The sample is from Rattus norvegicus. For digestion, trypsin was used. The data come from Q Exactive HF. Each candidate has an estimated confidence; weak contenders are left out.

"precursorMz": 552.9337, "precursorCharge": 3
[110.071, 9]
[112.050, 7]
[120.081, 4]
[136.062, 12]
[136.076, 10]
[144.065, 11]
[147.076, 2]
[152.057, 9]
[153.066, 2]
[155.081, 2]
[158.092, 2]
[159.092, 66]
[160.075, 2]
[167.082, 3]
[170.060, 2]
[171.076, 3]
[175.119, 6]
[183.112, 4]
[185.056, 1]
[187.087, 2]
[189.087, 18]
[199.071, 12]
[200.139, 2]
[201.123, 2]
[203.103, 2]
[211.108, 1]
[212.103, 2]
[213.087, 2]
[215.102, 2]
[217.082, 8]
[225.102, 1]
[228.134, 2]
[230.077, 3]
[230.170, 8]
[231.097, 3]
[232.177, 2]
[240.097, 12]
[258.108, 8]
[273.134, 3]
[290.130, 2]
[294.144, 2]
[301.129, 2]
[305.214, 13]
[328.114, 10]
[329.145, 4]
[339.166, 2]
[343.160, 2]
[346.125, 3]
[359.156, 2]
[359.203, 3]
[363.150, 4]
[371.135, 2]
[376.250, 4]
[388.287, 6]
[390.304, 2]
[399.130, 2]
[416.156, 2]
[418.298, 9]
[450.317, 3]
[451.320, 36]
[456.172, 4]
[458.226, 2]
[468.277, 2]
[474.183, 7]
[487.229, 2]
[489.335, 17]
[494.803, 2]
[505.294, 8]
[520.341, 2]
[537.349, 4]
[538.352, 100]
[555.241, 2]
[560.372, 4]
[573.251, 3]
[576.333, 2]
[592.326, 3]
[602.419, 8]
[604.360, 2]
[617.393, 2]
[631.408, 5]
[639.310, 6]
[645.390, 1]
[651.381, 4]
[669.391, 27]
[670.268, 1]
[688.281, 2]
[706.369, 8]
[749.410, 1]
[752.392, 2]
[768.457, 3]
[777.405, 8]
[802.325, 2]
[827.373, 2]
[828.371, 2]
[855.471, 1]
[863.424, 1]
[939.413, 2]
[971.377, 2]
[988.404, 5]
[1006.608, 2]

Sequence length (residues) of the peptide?
Length: 11 residues.

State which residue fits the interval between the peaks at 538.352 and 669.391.
Subtraction gives 131.039, which matches the residue mass of methionine (M) (131.040).

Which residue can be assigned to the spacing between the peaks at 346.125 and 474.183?
They sit 128.058 apart, and that matches glutamine (Q) (residue mass 128.059).

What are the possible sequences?
1. DTEQVDNWMSK[+304.2071]: very strong, 99%

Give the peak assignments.
| m/z | ion |
|---|---|
| 159.092 | imm W |
| 189.087 | a2 |
| 199.071 | b2-H2O |
| 200.139 | internal QV-CO |
| 203.103 | internal TE-CO |
| 213.087 | internal TE-H2O |
| 215.102 | internal VD |
| 217.082 | b2 |
| 228.134 | internal QV |
| 230.077 | internal DN |
| 231.097 | internal TE |
| 240.097 | internal EQ-H2O |
| 258.108 | internal EQ |
| 273.134 | internal NW-CO |
| 301.129 | internal NW |
| 305.214 | tag ion |
| 328.114 | b3-H2O |
| 329.145 | internal VDN |
| 343.160 | internal QVD |
| 346.125 | b3 |
| 359.156 | internal TEQ |
| 416.156 | internal DNW |
| 451.320 | y1 |
| 456.172 | b4-H2O |
| 458.226 | internal TEQV |
| 474.183 | b4 |
| 520.341 | y2-H2O |
| 538.352 | y2 |
| 555.241 | b5-H2O |
| 573.251 | b5 |
| 651.381 | y3-H2O |
| 669.391 | y3 |
| 670.268 | b6-H2O |
| 688.281 | b6 |
| 802.325 | b7 |
| 855.471 | y4 |
| 971.377 | b8-NH3 |
| 988.404 | b8 |

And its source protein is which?
Spectrin alpha chain, non-erythrocytic 1 (Sptan1, P16086), residues 475 to 485; number of other genes with the same peptide: 2.

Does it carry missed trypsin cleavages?
There are none.

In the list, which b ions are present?
b2, b3, b4, b5, b6, b7 and b8.